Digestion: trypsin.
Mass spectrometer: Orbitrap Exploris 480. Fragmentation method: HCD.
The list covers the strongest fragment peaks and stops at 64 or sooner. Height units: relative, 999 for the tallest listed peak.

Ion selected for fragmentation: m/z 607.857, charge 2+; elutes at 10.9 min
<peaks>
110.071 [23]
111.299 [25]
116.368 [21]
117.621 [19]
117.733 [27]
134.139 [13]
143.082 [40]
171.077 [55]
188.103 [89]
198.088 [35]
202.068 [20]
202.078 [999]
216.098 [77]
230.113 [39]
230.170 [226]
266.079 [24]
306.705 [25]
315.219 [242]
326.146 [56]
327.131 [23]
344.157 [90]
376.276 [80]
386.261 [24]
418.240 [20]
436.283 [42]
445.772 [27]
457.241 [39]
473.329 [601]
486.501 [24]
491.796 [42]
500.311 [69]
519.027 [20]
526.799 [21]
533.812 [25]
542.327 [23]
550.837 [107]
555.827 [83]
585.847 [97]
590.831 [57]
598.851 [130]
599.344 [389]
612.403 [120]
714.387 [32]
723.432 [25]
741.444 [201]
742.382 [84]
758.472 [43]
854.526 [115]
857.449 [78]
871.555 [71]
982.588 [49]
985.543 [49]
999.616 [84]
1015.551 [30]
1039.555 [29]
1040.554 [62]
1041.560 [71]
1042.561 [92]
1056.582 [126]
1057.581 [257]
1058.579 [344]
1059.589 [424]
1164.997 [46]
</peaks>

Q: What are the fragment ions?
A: {"376.276": "y1+", "473.329": "y2+", "758.472": "y4+", "871.555": "y5+", "436.283": "y5++", "999.616": "y6+", "500.311": "y6++", "550.837": "y7++", "216.098": "b2+", "344.157": "b3+", "457.241": "b4+", "742.382": "b6+", "612.403": "y3-NH3+", "741.444": "y4-NH3+", "854.526": "y5-NH3+", "982.588": "y6-NH3+", "491.796": "y6-NH3++", "542.327": "y7-NH3++", "198.088": "b2-H2O+", "326.146": "b3-H2O+", "327.131": "b3-NH3+", "188.103": "a2+", "714.387": "a6+", "598.851": "precursor-H2O++", "599.344": "precursor-NH3++", "230.113": "TQ internal", "230.170": "tag ion"}

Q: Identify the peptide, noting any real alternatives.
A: NTQLERPK[TMT6plex]
Probability correct: 99%
Runners-up: none